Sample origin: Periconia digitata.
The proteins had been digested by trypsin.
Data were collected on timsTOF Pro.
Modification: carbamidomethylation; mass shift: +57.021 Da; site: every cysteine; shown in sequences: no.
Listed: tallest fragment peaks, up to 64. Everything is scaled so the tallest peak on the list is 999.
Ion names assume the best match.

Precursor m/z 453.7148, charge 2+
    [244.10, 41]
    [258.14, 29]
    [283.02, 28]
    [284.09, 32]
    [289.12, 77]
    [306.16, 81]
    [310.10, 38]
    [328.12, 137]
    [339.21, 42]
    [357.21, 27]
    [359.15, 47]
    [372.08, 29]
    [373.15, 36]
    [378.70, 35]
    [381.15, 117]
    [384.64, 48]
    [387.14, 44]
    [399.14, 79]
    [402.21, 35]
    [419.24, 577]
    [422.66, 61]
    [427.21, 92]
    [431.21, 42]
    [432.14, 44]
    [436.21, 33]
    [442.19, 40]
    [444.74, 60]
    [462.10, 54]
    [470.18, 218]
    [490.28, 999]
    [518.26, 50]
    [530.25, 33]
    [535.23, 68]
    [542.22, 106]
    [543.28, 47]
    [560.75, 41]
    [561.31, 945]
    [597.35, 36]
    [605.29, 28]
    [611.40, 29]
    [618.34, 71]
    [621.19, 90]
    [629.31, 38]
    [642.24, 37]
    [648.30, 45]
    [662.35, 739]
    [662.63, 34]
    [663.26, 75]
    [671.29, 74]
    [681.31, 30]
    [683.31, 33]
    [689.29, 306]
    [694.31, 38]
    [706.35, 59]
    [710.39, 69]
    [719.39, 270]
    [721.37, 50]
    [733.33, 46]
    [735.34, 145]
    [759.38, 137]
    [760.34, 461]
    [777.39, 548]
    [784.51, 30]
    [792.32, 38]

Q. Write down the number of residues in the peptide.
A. Residues: 8.

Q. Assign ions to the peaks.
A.
ion	m/z
y2	306.16
y3	419.24
y4	490.28
y5	561.31
y6	662.35
y7	777.39
y3-17	402.21
y7-18	759.38
b4-18	399.14
b5-18	470.18
TAAI internal	357.21
DTAA internal	359.15

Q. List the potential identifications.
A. EDTAAIMR, almost certain, 99%

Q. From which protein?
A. Small EDRK-rich factor-like N-terminal domain-containing protein (PDIGIT_LOCUS11787, A0A9W4UM13), residues 37 to 44.